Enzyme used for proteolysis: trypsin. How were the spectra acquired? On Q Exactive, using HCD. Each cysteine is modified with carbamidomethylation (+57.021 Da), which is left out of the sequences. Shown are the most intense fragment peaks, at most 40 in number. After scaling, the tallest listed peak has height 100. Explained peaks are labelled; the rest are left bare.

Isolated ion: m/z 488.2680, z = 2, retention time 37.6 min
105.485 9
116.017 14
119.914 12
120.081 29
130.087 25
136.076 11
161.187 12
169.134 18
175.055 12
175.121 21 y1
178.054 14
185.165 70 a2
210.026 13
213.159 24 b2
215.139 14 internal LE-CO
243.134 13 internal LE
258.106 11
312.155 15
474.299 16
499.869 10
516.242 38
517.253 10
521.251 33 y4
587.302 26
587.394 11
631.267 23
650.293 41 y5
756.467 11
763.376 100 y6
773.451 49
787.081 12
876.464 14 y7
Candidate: VLLESCVR (confidence 99%)
PTMs: only the fixed ones
Chemical formula: C41H74N12O13S
Calculated monoisotopic mass: 974.5219 Da
Mass error: -0.5 ppm
Explained intensity: 45%
Bonds covered: 5 of 7
Precursor neutral mass: 974.521 Da
Stretches of unproven order: S5-V7